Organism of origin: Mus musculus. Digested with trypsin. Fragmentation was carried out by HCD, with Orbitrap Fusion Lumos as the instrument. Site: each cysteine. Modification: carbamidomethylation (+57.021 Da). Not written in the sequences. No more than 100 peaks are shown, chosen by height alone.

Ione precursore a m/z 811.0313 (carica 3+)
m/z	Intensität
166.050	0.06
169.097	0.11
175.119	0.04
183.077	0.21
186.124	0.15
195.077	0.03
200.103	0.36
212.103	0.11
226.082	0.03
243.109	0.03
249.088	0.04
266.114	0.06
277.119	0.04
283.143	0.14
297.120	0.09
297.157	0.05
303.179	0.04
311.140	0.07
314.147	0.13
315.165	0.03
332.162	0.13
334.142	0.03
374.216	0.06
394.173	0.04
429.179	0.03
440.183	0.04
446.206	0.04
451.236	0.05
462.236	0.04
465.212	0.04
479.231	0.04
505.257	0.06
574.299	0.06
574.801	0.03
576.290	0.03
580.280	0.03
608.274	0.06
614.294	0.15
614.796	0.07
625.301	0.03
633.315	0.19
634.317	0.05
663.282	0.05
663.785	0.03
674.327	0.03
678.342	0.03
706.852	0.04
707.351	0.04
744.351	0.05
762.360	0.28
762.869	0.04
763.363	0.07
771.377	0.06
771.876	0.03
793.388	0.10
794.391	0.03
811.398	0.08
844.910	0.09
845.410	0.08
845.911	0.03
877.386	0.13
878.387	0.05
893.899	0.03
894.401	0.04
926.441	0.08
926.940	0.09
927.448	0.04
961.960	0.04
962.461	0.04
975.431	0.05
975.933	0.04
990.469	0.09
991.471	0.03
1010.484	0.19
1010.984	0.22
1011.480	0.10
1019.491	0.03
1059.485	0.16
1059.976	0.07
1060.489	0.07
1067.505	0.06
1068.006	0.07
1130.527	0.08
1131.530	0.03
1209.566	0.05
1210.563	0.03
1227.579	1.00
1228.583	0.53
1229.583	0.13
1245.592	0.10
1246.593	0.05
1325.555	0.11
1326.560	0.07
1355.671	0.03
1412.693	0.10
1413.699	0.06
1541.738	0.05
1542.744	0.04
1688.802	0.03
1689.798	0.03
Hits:
  AQNPAYFEGKPAS[Phospho]LDEGAMAGAR | 99%
Share of listed intensity explained: 85% | Backbone bonds with an ion: 14 of 22 | Order not shown by the fragments: A1-Q2, P4-A5, F7-K10, P11-S13, G21-A22
Assigned peaks: int(PA) (169.10), y1+ (175.12), b2-NH3+ (183.08), int(GK) (186.12), b2+ (200.10), int(NP) (212.10), int(QN) (243.11), int(FE) (277.12), int(NPA) (283.14), b3-NH3+ (297.12), int(EGK-H2O) (297.16), y3+ (303.18), int(YF) (311.14), b3+ (314.15), int(EGK) (315.17), int(PAY) (332.16), int(FEG) (334.14), y4+ (374.22), b4-NH3+ (394.17), int(YFE) (440.18), int(NPAY) (446.21), int(FEGK) (462.24), b5-NH3+ (465.21), int(PAYF) (479.23), y5+ (505.26), y6+ (576.29), int(PAYFE) (608.27), y13-H3PO4++ (614.29), y13-H3PO4++ 13C (614.80), y7+ (633.32), y7+ 13C (634.32), y13++ (663.28), y13++ 13C (663.79), y14-H3PO4++ (678.34), y15-H3PO4++ (706.85), y15-H3PO4++ 13C (707.35), y8-H2O+ (744.35), y8+ (762.36), y8+ 13C (763.36), y16-H3PO4++ (771.38), y16-H3PO4++ 13C (771.88), y17-H3PO4++ (844.91), y17-H3PO4++ 13C (845.41), y17-H3PO4++ 13C2 (845.91), y9+ (877.39), y9+ 13C (878.39), y17++ (893.90), y17++ 13C (894.40), y18-H3PO4++ (926.44), y18-H3PO4++ 13C (926.94), y18-H3PO4++ 13C2 (927.45), y19-H3PO4++ (961.96), y19-H3PO4++ 13C (962.46), y18++ (975.43), y18++ 13C (975.93), y10+ (990.47), y10+ 13C (991.47), y20-H3PO4++ (1010.48), y20-H3PO4++ 13C (1010.98), y20-H3PO4++ 13C2 (1011.48), y21-H3PO4++ (1067.51), y21-H3PO4++ 13C (1068.01), y12-H3PO4+ (1130.53), y12-H3PO4+ 13C (1131.53), y13-H3PO4+ (1227.58), y13-H3PO4+ 13C (1228.58), y13-H3PO4+ 13C2 (1229.58), y13+ (1325.56), y13+ 13C (1326.56), y14-H3PO4+ (1355.67), y15-H3PO4+ (1412.69), y15-H3PO4+ 13C (1413.70), y16-H3PO4+ (1541.74), y16-H3PO4+ 13C (1542.74), y17-H3PO4+ (1688.80), y17-H3PO4+ 13C (1689.80)